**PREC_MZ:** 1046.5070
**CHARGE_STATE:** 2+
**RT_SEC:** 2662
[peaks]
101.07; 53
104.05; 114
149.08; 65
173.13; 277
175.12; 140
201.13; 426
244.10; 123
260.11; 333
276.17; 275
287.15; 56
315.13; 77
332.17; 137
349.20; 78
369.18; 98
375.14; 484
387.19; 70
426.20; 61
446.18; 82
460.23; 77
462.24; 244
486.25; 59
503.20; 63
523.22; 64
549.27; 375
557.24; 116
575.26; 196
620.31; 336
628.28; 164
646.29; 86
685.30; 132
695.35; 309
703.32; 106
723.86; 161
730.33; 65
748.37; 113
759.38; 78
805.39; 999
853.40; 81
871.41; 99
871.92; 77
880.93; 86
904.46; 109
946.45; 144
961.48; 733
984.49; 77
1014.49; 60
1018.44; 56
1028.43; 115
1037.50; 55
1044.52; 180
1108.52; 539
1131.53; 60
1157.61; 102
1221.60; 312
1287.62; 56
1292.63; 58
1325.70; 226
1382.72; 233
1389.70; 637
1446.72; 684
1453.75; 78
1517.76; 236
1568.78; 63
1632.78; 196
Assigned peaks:
101.07 → imm(Q)
104.05 → imm(M)
173.13 → a2
175.12 → y1
201.13 → b2
244.10 → int QD
260.11 → int MQ
276.17 → y2
315.13 → int QDA
332.17 → b3
375.14 → int MQD
446.18 → int MQDA
460.23 → b4
462.24 → y4
486.25 → int PALM(ox)G
549.27 → y5
575.26 → b5
620.31 → y6
628.28 → b6-H2O
646.29 → b6
685.30 → b7-H2O
695.35 → y14++
703.32 → b7
723.86 → y15++
748.37 → y7
759.38 → y16++
805.39 → y8
853.40 → b9-H2O
871.41 → b9
871.92 → y18-H2O++
880.93 → y18++
904.46 → y9
946.45 → y19++
961.48 → y10
984.49 → b10
1037.50 → precursor-H2O++
1044.52 → y11-CH4SO
1108.52 → y11
1131.53 → b11
1157.61 → y12-CH4SO
1221.60 → y12
1287.62 → b13
1292.63 → y13
1325.70 → y14-CH4SO
1382.72 → y15-CH4SO
1389.70 → y14
1446.72 → y15
1453.75 → y16-CH4SO
1517.76 → y16
1568.78 → y17-CH4SO
1632.78 → y17
Match: TVMQDAGPALM(ox)GVGQASGETR
Match probability: 99%
Modifications: oxidation on M11
Formula: C84H142N26O32S2
Intensity explained: 92%
Bond coverage: 18 of 20
Measured neutral mass: 2090.999 Da
Residues the ladder does not order: T1-V2, G18-E19

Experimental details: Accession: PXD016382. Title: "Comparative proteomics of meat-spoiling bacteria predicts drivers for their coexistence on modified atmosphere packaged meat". Sample details: material: bacterial cells; medium: meat simulation medium; time: exponential growth phase. The enzyme used for digestion was trypsin. How were the spectra acquired? On Q Exactive HF-X, using HCD.